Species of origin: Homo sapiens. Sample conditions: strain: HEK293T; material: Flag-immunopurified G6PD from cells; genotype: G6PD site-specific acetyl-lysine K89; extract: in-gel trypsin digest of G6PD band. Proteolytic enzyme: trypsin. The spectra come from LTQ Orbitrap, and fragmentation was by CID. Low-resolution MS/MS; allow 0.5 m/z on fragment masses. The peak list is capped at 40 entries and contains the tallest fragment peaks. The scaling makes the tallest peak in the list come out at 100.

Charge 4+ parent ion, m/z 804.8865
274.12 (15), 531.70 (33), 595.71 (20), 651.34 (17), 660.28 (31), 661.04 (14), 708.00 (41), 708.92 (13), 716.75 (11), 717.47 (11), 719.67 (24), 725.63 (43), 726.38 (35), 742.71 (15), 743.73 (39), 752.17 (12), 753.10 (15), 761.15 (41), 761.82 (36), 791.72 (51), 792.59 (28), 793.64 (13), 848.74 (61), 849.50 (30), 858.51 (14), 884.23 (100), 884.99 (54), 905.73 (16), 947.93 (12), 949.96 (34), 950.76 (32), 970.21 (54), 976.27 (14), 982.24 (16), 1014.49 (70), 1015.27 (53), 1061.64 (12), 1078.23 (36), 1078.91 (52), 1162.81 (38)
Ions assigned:
y2: 274.12
y10: 1061.64
y11^2: 595.71
y13^2: 725.63
y14^2: 761.15
b6: 726.38
b12^2: 742.71
b14^2: 848.74
b15^2: 884.23
b16^2: 949.96
b17^2: 1014.49
b18^2: 1078.91
b18^3: 719.67
b20^2: 1162.81
Call: DVMQN[Deamidated]HLLQMLC[Carbamidomethyl]LVAMEKPASTNSDDVR
Posterior probability: 0.50
Other contenders: DVMQ[Deamidated]NHLLQMLC[Carbamidomethyl]LVAMEKPASTNSDDVR (prob. 0.30)
Observed mass: 3215.517 Da